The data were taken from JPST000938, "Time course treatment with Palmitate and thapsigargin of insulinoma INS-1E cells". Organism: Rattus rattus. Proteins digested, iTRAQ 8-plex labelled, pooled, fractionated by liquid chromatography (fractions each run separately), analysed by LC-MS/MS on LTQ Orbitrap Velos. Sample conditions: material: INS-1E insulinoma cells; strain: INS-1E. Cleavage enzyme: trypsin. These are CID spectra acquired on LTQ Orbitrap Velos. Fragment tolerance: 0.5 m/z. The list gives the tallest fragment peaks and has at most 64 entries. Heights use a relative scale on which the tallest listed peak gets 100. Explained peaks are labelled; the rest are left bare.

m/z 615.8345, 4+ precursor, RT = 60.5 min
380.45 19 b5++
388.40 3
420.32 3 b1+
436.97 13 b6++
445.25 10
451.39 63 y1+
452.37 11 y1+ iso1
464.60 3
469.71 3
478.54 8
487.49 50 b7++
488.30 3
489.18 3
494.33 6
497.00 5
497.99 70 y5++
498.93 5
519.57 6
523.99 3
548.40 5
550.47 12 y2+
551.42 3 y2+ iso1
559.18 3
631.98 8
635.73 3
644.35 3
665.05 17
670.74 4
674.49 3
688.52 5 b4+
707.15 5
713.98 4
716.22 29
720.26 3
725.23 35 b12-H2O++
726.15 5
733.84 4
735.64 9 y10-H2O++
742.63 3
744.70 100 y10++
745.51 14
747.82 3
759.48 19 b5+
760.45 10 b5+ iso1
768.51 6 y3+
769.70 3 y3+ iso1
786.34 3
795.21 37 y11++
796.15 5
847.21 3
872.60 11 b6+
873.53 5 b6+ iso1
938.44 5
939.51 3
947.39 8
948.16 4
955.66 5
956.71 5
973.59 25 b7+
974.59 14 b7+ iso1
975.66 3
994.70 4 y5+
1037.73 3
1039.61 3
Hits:
1) (itraq8)-DGPNALTPPPTTPEW(diox)VK(itraq8) (confidence 90%)
Modifications: an iTRAQ 8-plex tag on the N-terminus, dioxidation on W15 and an iTRAQ 8-plex tag on K17
Precursor mass error: -2.8 ppm
Explained intensity: 70%
Precursor neutral mass: 2459.309 Da